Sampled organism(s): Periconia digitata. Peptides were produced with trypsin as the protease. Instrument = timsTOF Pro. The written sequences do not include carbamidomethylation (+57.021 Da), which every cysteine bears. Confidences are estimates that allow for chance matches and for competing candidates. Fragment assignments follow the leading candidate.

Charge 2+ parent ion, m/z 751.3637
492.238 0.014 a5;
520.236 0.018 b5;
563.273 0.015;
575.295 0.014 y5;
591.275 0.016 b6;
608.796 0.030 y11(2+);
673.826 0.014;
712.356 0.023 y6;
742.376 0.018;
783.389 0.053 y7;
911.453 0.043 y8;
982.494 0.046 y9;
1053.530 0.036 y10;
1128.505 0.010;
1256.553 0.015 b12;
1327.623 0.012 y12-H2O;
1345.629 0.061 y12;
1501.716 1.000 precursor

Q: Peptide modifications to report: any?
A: No modifications to list.

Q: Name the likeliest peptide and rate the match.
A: GVEYAAQAHEAEVK
P(correct): 0.99

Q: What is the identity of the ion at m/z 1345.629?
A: The ion observed at m/z 1345.629 is y12. It represents the last 12 residues (EYAAQAHEAEVK), charge 1+.